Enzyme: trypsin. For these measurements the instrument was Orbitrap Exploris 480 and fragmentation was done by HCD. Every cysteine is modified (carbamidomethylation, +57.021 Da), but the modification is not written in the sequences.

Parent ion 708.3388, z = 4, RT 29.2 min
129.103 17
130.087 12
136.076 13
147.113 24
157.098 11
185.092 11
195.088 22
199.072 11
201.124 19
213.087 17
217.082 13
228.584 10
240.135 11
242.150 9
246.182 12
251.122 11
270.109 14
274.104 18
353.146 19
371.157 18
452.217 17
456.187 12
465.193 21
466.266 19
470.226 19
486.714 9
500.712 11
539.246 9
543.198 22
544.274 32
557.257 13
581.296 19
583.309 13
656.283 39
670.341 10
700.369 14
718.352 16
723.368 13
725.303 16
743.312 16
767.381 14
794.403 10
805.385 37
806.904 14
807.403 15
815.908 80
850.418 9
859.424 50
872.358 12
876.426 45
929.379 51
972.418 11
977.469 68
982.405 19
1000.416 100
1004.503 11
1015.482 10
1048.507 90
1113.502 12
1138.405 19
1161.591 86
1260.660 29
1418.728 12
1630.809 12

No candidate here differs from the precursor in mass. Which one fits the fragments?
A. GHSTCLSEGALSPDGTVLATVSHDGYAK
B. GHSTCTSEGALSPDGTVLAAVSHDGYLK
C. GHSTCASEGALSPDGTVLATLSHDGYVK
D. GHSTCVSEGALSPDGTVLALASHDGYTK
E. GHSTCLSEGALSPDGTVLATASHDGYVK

Answer: E (GHSTCLSEGALSPDGTVLATASHDGYVK).

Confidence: confident, 99%
Interpreted peaks:
ion	m/z
y1-H2O	129.10
y1-NH3	130.09
imm Y	136.08
y1	147.11
internal SP-CO	157.10
internal SP	185.09
b2	195.09
internal SE-H2O	199.07
internal LS	201.12
internal PD	213.09
internal SE	217.08
internal GAL	242.15
y2	246.18
internal PDG	270.11
internal SEG	274.10
internal PDGT	371.16
b9-H2O^2	456.19
b9^2	465.19
y4	466.27
internal PDGTV	470.23
b10^2	500.71
b5	543.20
y16^3	544.27
b11^2	557.26
y5	581.30
internal PDGTVL	583.31
b6	656.28
y6	718.35
b7-H2O	725.30
b7	743.31
y15^2	767.38
y7	805.39
y16-H2O^2	806.90
y16-NH3^2	807.40
y16^2	815.91
y25^3	850.42
y17^2	859.42
b8	872.36
y8	876.43
b9	929.38
a10	972.42
y9	977.47
b10-H2O	982.41
b10	1000.42
y10	1048.51
b11	1113.50
y11	1161.59
y12	1260.66
y14	1418.73
y16	1630.81